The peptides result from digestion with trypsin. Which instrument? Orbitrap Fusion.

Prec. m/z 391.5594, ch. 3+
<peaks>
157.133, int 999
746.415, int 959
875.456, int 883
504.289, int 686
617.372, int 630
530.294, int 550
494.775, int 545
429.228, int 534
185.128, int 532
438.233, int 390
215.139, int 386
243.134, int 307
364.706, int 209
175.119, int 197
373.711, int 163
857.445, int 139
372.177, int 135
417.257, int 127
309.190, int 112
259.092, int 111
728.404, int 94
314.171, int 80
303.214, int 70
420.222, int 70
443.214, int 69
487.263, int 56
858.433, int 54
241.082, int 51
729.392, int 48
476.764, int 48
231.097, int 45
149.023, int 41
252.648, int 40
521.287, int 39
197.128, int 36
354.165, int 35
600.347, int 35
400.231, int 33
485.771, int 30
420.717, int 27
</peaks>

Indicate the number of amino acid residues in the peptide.
It has 10 residues.

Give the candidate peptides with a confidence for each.
IALEELSNKR
P(correct): 99%

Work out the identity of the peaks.
157.133  a2
175.119  y1
185.128  b2
215.139  int(LE-CO)
231.097  int(EE-CO)
241.082  int(EE-H2O)
243.134  int(LE)
252.648  y4^2+
259.092  int(EE)
303.214  y2
309.190  y5^2+
314.171  int(ALE)
354.165  int(LEE-H2O)
364.706  y6-H2O^2+
372.177  int(LEE)
373.711  y6^2+
400.231  y3-NH3
417.257  y3
429.228  y7-H2O^2+
438.233  y7^2+
443.214  int(ALEE)
485.771  y8-H2O^2+
487.263  y4-NH3
494.775  y8^2+
504.289  y4
521.287  y9-H2O^2+
530.294  y9^2+
600.347  y5-NH3
617.372  y5
728.404  y6-H2O
729.392  y6-NH3
746.415  y6
857.445  y7-H2O
858.433  y7-NH3
875.456  y7